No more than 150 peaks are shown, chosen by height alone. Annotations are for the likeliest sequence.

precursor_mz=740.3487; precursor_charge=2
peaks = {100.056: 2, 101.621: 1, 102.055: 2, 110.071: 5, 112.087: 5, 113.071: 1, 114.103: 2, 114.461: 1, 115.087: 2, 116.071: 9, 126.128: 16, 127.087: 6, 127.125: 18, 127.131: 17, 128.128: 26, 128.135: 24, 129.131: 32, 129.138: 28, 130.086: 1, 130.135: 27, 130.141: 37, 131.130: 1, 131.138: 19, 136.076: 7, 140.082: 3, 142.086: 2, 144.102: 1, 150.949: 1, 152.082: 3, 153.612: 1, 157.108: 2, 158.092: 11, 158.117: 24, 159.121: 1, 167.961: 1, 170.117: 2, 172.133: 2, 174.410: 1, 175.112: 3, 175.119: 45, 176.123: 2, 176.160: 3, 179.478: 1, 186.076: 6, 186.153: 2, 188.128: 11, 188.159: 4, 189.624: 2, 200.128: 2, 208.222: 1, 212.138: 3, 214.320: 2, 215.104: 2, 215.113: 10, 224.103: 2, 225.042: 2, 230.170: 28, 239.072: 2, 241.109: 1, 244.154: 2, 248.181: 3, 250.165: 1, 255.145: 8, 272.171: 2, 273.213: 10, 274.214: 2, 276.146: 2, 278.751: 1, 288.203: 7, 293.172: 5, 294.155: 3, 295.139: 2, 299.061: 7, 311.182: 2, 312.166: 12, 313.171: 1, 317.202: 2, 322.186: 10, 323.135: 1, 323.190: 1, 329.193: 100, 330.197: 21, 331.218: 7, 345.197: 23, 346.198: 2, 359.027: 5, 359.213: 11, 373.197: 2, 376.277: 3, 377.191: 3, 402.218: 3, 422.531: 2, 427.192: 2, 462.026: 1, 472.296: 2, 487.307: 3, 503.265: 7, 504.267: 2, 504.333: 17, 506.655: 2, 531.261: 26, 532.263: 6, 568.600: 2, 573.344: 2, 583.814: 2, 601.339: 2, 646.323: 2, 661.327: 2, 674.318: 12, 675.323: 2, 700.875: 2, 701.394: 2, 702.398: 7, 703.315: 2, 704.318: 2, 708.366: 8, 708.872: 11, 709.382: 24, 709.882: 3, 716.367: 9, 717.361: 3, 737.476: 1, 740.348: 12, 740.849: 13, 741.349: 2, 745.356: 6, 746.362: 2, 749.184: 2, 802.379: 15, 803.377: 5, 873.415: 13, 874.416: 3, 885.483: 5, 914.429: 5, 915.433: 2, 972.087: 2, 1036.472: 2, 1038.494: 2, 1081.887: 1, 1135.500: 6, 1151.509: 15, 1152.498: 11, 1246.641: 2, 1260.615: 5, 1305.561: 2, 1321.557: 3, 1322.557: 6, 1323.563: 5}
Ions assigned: {"102.055": "imm E", "112.087": "imm R-NH3", "126.128": "reporter", "127.125": "reporter", "127.131": "reporter", "128.128": "reporter", "128.135": "reporter", "129.131": "reporter", "129.138": "reporter", "130.135": "reporter", "130.141": "reporter", "131.138": "reporter", "136.076": "imm Y", "157.108": "y1-H2O", "158.092": "y1-NH3", "175.119": "y1", "176.123": "y1 13C", "215.104": "int. E(me)A", "230.170": "tag ion", "255.145": "y2-NH3", "272.171": "y2", "311.182": "y3-H2O", "312.166": "y3-NH3", "313.171": "y3-NH3 13C", "317.202": "a1", "329.193": "y3", "330.197": "y3 13C", "345.197": "b1", "346.198": "b1 13C", "402.218": "b2", "427.192": "y4-NH3", "503.265": "a3", "504.267": "a3 13C", "531.261": "b3", "532.263": "b3 13C", "646.323": "a4", "674.318": "b4", "675.323": "b4 13C", "717.361": "a5", "740.348": "precursor 2+", "740.849": "precursor 2+ 13C", "741.349": "precursor 2+ 13C2", "745.356": "b5", "746.362": "b5 13C", "802.379": "b6", "803.377": "b6 13C", "873.415": "b7", "874.416": "b7 13C", "1036.472": "b8", "1135.500": "y11", "1151.509": "b9"}
Proposed sequence: (tmt)-DGEE(me)AGAYDGPR (prob. 90%)
Modifications: a TMT 6/10/11-plex tag on the N-terminus and methylation on E4 | Mass error: -0.8 ppm | Matched intensity: 64% | Protein's organism: Mus musculus | Measured neutral mass: 1478.683 Da

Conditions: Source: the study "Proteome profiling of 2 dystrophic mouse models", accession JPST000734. Derived from Mus musculus. Experimental condition: strain: C57BL/6 background; material: tibialis anterior muscle; health: mixed: healthy and Duchenne muscular dystrophy models; time: 16 weeks of age; multiplexed genotypes: wild type, mdx, mdx52 (3 mice each); fraction: IEF fraction 10. Proteolysis: trypsin. Recorded with HCD fragmentation (instrument: Q Exactive).